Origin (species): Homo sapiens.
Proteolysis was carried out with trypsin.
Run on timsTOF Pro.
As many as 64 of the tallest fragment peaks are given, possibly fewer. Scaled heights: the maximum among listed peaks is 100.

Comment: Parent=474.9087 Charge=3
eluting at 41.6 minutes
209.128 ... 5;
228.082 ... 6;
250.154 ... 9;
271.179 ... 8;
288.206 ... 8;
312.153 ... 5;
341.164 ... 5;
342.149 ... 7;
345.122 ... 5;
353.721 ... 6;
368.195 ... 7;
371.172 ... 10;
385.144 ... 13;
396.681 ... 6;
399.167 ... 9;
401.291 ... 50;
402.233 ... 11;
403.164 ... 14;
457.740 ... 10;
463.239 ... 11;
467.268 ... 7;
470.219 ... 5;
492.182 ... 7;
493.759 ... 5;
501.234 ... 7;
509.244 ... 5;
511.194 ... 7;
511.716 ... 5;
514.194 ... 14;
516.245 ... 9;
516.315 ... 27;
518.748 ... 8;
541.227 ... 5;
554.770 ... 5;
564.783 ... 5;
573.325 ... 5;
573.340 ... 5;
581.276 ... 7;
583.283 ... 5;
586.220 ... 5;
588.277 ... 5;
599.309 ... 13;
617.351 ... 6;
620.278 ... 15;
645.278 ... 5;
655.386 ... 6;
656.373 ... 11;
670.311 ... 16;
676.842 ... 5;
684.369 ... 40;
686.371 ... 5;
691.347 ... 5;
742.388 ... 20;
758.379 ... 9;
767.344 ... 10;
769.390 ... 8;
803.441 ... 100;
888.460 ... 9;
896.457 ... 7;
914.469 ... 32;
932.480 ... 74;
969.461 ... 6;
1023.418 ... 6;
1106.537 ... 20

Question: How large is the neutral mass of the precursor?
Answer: Result 1421.704 Da; calc: (m/z − 1.00728) × 3.

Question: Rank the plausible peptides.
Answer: {"KTSC[Propionamide]EFT[Dehydrated]GDILR": 0.90}

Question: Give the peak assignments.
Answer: y4-NH3++ at 250.15, y2-NH3 at 271.18, y2 at 288.21, y3 at 401.29, y7++ at 402.23, internal FT[Dehydrated]GD at 403.16, y8-H2O++ at 457.74, internal TSC[Propionamide]E at 492.18, b9++ at 511.72, y4 at 516.32, y5 at 573.34, y10-H2O++ at 588.28, b5 at 620.28, y6 at 656.37, b6 at 767.34, y7 at 803.44, y8-H2O at 914.47, y8 at 932.48, y9 at 1106.54

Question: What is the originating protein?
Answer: V-type proton ATPase subunit B, brain isoform (ATP6V1B2, P21281), residues 109 to 120.

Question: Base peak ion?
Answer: m/z 803.441 corresponds to y7, i.e. the last 7 residues (FTGDILR), charge 1+.

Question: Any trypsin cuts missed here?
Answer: Cleavage did not occur after K1; the total is 1.